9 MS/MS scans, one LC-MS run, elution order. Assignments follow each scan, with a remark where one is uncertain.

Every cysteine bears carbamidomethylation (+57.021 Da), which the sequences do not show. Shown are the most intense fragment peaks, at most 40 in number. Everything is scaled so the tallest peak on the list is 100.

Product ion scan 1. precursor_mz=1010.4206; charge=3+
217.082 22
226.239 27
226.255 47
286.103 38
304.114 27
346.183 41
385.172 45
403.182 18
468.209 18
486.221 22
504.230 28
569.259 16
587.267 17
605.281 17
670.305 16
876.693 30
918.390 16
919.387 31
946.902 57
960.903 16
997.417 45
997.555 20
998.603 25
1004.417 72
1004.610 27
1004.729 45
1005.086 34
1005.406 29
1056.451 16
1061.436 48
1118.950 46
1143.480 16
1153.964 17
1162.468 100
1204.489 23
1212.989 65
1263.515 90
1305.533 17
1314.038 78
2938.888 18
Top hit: TDSVTTTSDNN(deam)GSSSASATTSHGAENSDGNR 98%
Molecular formula: C113H181N39O59 | Bonds covered: 15 of 30 | Observed mass: 3028.240 Da
Identified fragments: 346.183 -> y3, 919.387 -> y9, 1056.451 -> y10, 1143.480 -> y11, 918.390 -> y19++, 946.902 -> y20++, 1004.417 -> y21++, 1061.436 -> y22++, 1118.950 -> y23++, 1162.468 -> y24++, 1212.989 -> y25++, 1263.515 -> y26++, 1314.038 -> y27++, 217.082 -> b2, 304.114 -> b3, 403.182 -> b4, 504.230 -> b5, 605.281 -> b6, 1153.964 -> y24-NH3++, 1305.533 -> y27-NH3++, 286.103 -> b3-H2O, 385.172 -> b4-H2O, 486.221 -> b5-H2O, 587.267 -> b6-H2O, 1005.406 -> b10-NH3

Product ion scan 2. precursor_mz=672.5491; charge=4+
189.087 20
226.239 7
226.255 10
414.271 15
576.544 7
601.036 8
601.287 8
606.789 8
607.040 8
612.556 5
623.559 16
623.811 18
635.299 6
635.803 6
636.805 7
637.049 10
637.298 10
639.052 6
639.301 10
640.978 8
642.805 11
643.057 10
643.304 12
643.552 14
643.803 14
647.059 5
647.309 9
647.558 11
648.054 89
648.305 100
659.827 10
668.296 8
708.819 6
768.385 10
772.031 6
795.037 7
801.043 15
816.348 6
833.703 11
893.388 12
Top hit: TSS(ph)SSATEKSPKPS(ph)TSRNS(ph)IPGLK 15%; or TSSSSATEKS(ph)PKPS(ph)T(ph)SRNSIPGLK 10%; or TSS(ph)SSATEKSPKPS(ph)TS(ph)RNSIPGLK 10%; or TSS(ph)SSATEKSPKPST(ph)SRNS(ph)IPGLK 5%; or another sequence or form 60%
Observed mass: 2686.167 Da
Identified fragments (top candidate): 414.271 -> y4, 708.819 -> y12++, 833.703 -> y22+++, 189.087 -> b2, 659.827 -> y12-H3PO4++, 648.054 -> parent-H3PO4++++, 668.296 -> parent-NH3++++, 648.305 -> parent-H3PO4++++ 13C

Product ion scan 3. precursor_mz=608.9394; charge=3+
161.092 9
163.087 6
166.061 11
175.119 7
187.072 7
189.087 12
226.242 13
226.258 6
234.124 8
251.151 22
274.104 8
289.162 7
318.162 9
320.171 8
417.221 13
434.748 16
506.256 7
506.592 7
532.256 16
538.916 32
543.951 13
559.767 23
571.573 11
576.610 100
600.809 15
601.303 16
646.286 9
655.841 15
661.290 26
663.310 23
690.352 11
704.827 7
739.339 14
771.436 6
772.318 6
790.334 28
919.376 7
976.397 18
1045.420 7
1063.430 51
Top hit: STW(kyn)ANVVSGEEEDQNR 85%; or another sequence or form 15%
Molecular formula: C73H113N23O32 | Bonds covered: 10 of 15 | Observed mass: 1823.796 Da
Identified fragments: 175.119 -> y1, 289.162 -> y2, 417.221 -> y3, 661.290 -> y5, 790.334 -> y6, 919.376 -> y7, 976.397 -> y8, 1063.430 -> y9, 189.087 -> b2, 663.310 -> b6, 772.318 -> y6-H2O, 1045.420 -> y9-H2O, 646.286 -> b6-NH3, 161.092 -> a2, 274.104 -> int. SGE

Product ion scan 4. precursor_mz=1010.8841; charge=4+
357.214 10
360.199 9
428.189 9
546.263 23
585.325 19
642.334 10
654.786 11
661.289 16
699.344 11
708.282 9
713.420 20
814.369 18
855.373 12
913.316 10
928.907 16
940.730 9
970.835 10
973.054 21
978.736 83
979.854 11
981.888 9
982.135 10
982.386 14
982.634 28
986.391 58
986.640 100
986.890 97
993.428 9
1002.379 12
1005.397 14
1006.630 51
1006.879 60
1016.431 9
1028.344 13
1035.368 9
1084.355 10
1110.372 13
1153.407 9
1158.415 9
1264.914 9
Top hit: KIDLDKPEVEDDDDNDEDDS(ph)EDDDEAEGHDGEAGGR 90%
Molecular formula: C154H231N44O82P | Bonds covered: 14 of 35 | Observed mass: 4039.507 Da | Cleavage: one end was not made by the enzyme
Identified fragments: 360.199 -> y4, 546.263 -> y6, 661.289 -> y7, 855.373 -> y9, 428.189 -> y9++, 913.316 -> y17++, 970.835 -> y18++, 1028.344 -> y19++, 1264.914 -> y23++, 357.214 -> b3, 585.325 -> b5, 713.420 -> b6, 699.344 -> b12++, 814.369 -> b14++, 928.907 -> b16++, 993.428 -> b17++, 1084.355 -> y20-NH3++, 1158.415 -> y22-H3PO4++, 986.391 -> parent-H3PO4++++, 1006.630 -> parent-NH3++++, 986.640 -> parent-H3PO4++++ 13C, 986.890 -> parent-H3PO4++++ 13C2, 1006.879 -> parent-NH3++++ 13C

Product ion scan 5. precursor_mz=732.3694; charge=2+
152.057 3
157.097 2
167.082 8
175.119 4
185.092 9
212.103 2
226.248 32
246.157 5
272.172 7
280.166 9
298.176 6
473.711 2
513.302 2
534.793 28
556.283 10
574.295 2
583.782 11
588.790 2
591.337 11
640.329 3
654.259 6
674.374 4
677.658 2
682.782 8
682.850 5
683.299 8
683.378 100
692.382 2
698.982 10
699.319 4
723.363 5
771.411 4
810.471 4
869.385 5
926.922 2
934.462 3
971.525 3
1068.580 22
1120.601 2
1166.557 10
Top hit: PSLPSLSKPSGS(ph)AR 55%; or PSLPSLSKPS(ph)GSAR 40%
Observed mass: 1462.724 Da
Identified fragments (top candidate): 175.119 -> y1, 246.157 -> y2, 654.259 -> y6, 869.385 -> y8, 1166.557 -> y11, 583.782 -> y11++, 640.329 -> y12++, 185.092 -> b2, 298.176 -> b3, 810.471 -> b8, 556.283 -> y6-H3PO4, 771.411 -> y8-H3PO4, 971.525 -> y10-H3PO4, 1068.580 -> y11-H3PO4, 534.793 -> y11-H3PO4++, 591.337 -> y12-H3PO4++, 167.082 -> b2-H2O, 280.166 -> b3-H2O, 1120.601 -> b12-H3PO4, 157.097 -> a2, 683.378 -> parent-H3PO4++, 723.363 -> parent-H2O++, 513.302 -> int. PSLSK

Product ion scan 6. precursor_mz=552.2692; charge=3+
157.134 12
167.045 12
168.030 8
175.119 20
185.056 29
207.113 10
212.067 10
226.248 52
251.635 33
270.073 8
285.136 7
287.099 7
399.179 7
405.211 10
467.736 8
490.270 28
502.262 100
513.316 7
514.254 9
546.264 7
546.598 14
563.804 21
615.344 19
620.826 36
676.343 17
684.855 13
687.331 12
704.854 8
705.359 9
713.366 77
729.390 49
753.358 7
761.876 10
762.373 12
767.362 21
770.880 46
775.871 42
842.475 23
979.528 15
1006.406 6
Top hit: NN(deam)GQNFHINLPTER 95%
Molecular formula: C70H107N23O24 | Bonds covered: 12 of 13 | Observed mass: 1653.786 Da
Identified fragments: 175.119 -> y1, 405.211 -> y3, 502.262 -> y4, 251.635 -> y4++, 615.344 -> y5, 729.390 -> y6, 842.475 -> y7, 979.528 -> y8, 490.270 -> y8++, 563.804 -> y9++, 620.826 -> y10++, 684.855 -> y11++, 713.366 -> y12++, 770.880 -> y13++, 514.254 -> y13+++, 287.099 -> b3, 676.343 -> y11-NH3++, 704.854 -> y12-NH3++, 761.876 -> y13-H2O++, 762.373 -> y13-NH3++, 212.067 -> b2-H2O, 270.073 -> b3-NH3, 546.264 -> parent-H2O+++, 546.598 -> parent-NH3+++, 285.136 -> int. FH, 399.179 -> int. NFH, 705.359 -> y12-NH3++ 13C

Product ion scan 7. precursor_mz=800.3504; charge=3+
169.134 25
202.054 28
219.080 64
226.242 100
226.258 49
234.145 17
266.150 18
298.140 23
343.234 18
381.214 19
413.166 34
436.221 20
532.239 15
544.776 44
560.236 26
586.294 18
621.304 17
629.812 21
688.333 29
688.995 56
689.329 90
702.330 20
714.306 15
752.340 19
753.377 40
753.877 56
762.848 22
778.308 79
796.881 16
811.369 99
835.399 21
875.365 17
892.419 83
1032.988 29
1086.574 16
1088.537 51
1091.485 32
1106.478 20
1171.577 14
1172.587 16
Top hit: AM(ox)PAEDFPPAST(ph)PVGFSGYFSK 95%
Molecular formula: C107H152N23O36PS | Bonds covered: 10 of 21 | Observed mass: 2398.029 Da | Cleavage: one end was not made by the enzyme
Identified fragments: 234.145 -> y2, 381.214 -> y3, 688.333 -> y6, 835.399 -> y7, 892.419 -> y8, 1088.537 -> y10, 544.776 -> y10++, 714.306 -> y13++, 762.848 -> y14++, 811.369 -> y15++, 219.080 -> b2, 778.308 -> b7, 875.365 -> b8, 1171.577 -> y11-H3PO4, 586.294 -> y11-H3PO4++, 629.812 -> y12-H3PO4++, 266.150 -> int. PPA, 298.140 -> int. PAE, 413.166 -> int. PAED, 560.236 -> int. PAEDF, 1172.587 -> y11-H3PO4 13C

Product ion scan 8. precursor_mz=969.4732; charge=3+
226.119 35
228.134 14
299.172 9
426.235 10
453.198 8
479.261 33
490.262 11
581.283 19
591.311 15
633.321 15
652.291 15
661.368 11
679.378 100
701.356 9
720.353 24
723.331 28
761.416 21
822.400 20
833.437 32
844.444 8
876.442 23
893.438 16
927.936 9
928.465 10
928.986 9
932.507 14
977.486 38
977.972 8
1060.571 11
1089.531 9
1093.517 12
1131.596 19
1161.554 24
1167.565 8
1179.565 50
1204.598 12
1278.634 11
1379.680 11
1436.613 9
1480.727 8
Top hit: LNASYYQIVS(ph)PSTVVGAEISHNFTTK 80%; or another sequence or form 20%
Observed mass: 2905.398 Da
Identified fragments: 1204.598 -> y11, 844.444 -> y16++, 927.936 -> y17++, 1179.565 -> y21++, 228.134 -> b2, 299.172 -> b3, 1089.531 -> y20-NH3++
Likely co-fragmented peptide: GDSNLM(ox)GQLFQNDPELAQVISGSDLNK (3+), giving 633.321 -> y6, 720.353 -> y7, 833.437 -> y8, 932.507 -> y9, 1060.571 -> y10, 1131.596 -> y11, 1436.613 -> b13

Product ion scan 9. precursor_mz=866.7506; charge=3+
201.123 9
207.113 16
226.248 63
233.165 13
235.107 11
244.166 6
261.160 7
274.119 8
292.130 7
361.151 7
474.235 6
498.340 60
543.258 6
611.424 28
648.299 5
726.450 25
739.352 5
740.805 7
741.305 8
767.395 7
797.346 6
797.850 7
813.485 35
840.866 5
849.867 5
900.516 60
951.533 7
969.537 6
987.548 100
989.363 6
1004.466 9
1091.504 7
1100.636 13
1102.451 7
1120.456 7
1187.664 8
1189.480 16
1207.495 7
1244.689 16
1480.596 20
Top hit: LFGS(ph)SSSSSSLSFGSLSSSDLPLLR 25%; or LFGSS(ph)SSSSSLSFGSLSSSDLPLLR 20%; or LFGSSSS(ph)SSSLSFGSLSSSDLPLLR 15%; or LFGSSS(ph)SSSSLSFGSLSSSDLPLLR 15%; or another sequence or form 25%
Observed mass: 2597.230 Da
Identified fragments (top candidate): 498.340 -> y4, 611.424 -> y5, 726.450 -> y6, 813.485 -> y7, 900.516 -> y8, 987.548 -> y9, 1100.636 -> y10, 1187.664 -> y11, 1244.689 -> y12, 261.160 -> b2, 1120.456 -> b11, 1207.495 -> b12, 969.537 -> y9-H2O, 474.235 -> b5-H3PO4, 648.299 -> b7-H3PO4, 989.363 -> b10-H2O, 1102.451 -> b11-H2O, 1189.480 -> b12-H2O, 1480.596 -> b15-H2O, 233.165 -> a2, 201.123 -> int. SL, 207.113 -> int. SF-CO, 235.107 -> int. SF, 274.119 -> int. SFG-H2O, 292.130 -> int. SFG

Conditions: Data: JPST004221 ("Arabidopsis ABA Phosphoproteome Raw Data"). Organism: Arabidopsis thaliana. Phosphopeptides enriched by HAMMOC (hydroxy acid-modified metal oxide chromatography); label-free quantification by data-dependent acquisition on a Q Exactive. Sample conditions: strain: Col-0; genotype: wild type; material: shoot; treatment: abscisic acid (ABA); dose: 50 µM; time: 90 min; extract: phosphopeptide enrichment (HAMMOC). The digesting enzyme was trypsin. The measurements used Q Exactive as the mass spectrometer and HCD for fragmentation.